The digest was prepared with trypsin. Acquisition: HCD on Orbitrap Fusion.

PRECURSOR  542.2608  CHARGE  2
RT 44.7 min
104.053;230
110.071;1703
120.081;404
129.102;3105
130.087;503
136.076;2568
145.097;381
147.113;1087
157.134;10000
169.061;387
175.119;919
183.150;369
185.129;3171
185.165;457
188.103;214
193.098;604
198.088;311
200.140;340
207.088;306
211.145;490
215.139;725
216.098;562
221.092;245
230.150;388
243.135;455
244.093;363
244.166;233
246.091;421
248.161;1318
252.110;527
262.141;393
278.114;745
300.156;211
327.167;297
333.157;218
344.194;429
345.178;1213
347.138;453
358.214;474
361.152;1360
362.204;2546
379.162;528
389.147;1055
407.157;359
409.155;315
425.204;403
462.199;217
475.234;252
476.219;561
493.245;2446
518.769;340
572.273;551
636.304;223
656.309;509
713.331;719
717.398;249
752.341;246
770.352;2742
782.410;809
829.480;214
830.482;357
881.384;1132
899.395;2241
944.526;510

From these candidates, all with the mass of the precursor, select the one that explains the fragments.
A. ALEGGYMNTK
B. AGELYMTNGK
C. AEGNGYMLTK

A
Totals of matched b and y ions: 9 for A, 2 for B and 2 for C.

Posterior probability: 99%
Assignments:
104.05 → immonium M
129.10 → y_1-18
130.09 → y_1-17
136.08 → immonium Y
147.11 → y_1
157.13 → a_2
185.13 → b_2
188.10 → int NT-28
193.10 → int GY-28
198.09 → int NT-18
215.14 → int LE-28
216.10 → int NT
221.09 → int GY
230.15 → y_2-18
243.14 → int LE
244.09 → int EGG
246.09 → int MN
248.16 → y_2
278.11 → int GGY
300.16 → int LEG
344.19 → y_3-18
345.18 → y_3-17
347.14 → int MNT
362.20 → y_3
407.16 → int EGGY
409.16 → int YMN
475.23 → y_4-18
476.22 → y_4-17
493.25 → y_4
656.31 → y_5
713.33 → y_6
752.34 → y_7-18
770.35 → y_7
881.38 → y_8-18
899.40 → y_8